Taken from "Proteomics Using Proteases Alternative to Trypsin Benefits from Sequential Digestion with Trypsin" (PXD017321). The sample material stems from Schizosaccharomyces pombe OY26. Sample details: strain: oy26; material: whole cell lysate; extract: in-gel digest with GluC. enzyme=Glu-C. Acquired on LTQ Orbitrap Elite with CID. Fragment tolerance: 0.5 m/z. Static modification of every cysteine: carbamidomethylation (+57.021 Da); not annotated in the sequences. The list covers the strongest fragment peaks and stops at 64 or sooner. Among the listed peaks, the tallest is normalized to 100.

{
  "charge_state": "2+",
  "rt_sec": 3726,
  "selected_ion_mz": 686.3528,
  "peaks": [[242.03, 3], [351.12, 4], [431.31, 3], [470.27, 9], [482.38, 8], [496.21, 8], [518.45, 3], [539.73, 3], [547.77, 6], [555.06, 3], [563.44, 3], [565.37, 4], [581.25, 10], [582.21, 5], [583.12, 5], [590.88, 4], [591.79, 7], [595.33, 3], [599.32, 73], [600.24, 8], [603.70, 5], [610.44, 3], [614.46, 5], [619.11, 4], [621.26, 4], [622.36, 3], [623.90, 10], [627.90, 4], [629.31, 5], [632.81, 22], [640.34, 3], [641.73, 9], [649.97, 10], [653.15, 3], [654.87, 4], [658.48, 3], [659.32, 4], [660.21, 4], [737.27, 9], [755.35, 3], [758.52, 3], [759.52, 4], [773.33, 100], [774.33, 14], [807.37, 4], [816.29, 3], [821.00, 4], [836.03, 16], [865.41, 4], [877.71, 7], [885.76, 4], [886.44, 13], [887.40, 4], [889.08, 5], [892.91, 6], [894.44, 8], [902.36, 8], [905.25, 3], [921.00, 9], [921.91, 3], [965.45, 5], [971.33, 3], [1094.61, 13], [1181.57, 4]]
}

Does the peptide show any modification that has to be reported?
No, none to report.

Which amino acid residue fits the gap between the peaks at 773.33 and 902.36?
The step is 129.03; glutamate (E) has residue mass 129.04 and matches it.

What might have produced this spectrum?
{"KELVEPPTAESTA": 0.99}

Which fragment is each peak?
470.27 [b4], 581.25 [b5-H2O], 599.32 [b5], 600.24 [b5 iso1], 632.81 [b12-H2O²⁺], 641.73 [b12²⁺], 755.35 [y8-H2O], 773.33 [y8], 774.33 [y8 iso1], 894.44 [b8], 902.36 [y9], 965.45 [b9], 1094.61 [b10], 1181.57 [b11]

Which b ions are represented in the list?
b4, b5, b8, b9, b10, b11 and b12.

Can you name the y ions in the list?
y8 and y9.

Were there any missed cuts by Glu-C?
missed=2; after E2 and E10.